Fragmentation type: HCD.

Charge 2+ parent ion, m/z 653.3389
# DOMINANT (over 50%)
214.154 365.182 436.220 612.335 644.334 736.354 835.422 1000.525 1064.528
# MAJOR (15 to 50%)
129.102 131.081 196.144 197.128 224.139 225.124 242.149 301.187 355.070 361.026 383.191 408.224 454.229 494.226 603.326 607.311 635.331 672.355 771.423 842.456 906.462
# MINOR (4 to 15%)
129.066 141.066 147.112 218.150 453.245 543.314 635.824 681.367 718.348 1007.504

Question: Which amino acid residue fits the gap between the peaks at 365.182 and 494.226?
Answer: With a residue mass of 129.043, glutamate (E) matches the gap of 129.044.

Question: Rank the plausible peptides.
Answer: QLGTAVELEM(+15.99)AK - confident

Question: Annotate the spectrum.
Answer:
129.102 → y1-H2O
147.112 → y1
214.154 → a2
218.150 → y2
224.139 → b2-H2O
225.124 → b2-NH3
242.149 → b2
301.187 → y3-CH4SO
365.182 → y3
383.191 → b4-NH3
453.245 → b5-H2O
454.229 → b5-NH3
494.226 → y4
543.314 → y5-CH4SO
607.311 → y5
644.334 → prec-H2O²⁺
672.355 → y6-CH4SO
718.348 → y6-H2O
736.354 → y6
771.423 → y7-CH4SO
835.422 → y7
842.456 → y8-CH4SO
906.462 → y8
1000.525 → y10-CH4SO
1007.504 → y9
1064.528 → y10

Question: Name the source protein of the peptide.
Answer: Tropomodulin-3 (TMOD3, Q9NYL9), residues 296 to 307.